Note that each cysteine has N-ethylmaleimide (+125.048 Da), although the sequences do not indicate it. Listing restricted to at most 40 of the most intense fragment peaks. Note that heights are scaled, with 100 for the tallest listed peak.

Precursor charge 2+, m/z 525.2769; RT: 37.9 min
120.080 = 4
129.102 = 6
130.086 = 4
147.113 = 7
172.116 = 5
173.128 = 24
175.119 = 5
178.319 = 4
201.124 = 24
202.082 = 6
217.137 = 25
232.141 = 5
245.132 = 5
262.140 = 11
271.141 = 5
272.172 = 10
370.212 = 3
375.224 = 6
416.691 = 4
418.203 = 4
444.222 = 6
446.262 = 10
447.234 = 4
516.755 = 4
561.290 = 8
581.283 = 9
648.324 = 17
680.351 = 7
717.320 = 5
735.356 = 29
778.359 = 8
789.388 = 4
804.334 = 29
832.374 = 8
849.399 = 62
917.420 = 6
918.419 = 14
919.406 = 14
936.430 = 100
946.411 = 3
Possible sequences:
* GVNVVHPDGR, 90%
Mods: none; Intensity explained: 10%; Specificity: one end was not made by the enzyme; Order not shown by the fragments: G1-V2, P7-D8
Fragment ions: 129.10 is a2, 175.12 is y1, 232.14 is y2, 271.14 is b3, 370.21 is b4, 444.22 is y4, 447.23 is y8 2+, 581.28 is y5, 680.35 is y6

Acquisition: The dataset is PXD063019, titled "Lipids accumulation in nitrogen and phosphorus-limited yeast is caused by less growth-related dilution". The study covers Yarrowia lipolytica and Rhodotorula toruloides. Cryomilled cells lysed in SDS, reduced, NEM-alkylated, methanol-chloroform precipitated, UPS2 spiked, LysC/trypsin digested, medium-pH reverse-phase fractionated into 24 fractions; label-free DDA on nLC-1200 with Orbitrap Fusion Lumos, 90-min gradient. Conditions of this sample: strain: IFO0880; material: cells; method: label-free data-dependent acquisition, Orbitrap Fusion Lumos. The enzyme used for digestion was trypsin. The method of fragmentation was HCD.